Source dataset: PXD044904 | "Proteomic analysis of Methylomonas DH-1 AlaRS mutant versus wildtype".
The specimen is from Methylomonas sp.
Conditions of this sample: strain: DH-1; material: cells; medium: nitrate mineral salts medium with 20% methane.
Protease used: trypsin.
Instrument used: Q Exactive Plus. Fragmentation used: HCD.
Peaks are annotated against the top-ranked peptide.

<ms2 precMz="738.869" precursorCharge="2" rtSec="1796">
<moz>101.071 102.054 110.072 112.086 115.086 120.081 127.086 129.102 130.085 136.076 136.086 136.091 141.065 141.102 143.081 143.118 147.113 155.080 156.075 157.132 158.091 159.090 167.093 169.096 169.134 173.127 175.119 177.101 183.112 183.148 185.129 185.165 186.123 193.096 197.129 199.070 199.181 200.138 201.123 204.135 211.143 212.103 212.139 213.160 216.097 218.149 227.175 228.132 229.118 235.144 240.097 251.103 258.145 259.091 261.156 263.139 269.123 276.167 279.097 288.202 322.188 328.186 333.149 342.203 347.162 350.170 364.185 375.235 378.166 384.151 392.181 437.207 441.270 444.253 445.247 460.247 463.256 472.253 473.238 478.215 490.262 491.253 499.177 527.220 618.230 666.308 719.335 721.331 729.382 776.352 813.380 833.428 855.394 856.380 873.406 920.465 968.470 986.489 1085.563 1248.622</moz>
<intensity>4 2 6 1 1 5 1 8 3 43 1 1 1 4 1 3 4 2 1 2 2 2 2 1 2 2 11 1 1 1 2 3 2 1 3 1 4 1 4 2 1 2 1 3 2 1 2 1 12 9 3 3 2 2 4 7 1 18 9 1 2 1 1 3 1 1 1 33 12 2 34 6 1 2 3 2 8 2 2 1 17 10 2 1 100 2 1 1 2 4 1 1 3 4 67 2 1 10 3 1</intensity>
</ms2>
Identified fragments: 175.119 y1 | 288.202 y2 | 375.235 y3 | 490.262 y4 | 719.335 y6 | 776.352 y7 | 873.406 y8 | 437.207 y8^2 | 986.489 y9 | 1085.563 y10 | 1248.622 y11 | 229.118 b2 | 392.181 b3 | 491.253 b4 | 158.091 y1-17 | 472.253 y4-18 | 855.394 y8-18 | 856.380 y8-17 | 473.238 b4-18 | 201.123 a2 | 364.185 a3 | 463.256 a4 | 127.086 int(PG-28) | 155.080 int(PG) | 183.148 int(IP-28) | 185.165 int(VI-28) | 211.143 int(IP) | 213.160 int(VI) | 235.144 int(YV-28) | 251.103 int(DY-28) | 263.139 int(YV) | 269.123 int(PGN) | 279.097 int(DY) | 378.166 int(DYV) | 384.151 int(PGND) | 499.177 int(PGNDD) | 112.086 immonium R-17 | 136.076 immonium Y
Assignment: IDYVIPGNDDSIR 0.99
Theoretical neutral mass: 1475.7256 Da
Cleavages seen: 10 of 12
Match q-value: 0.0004
Measured neutral mass: 1475.723 Da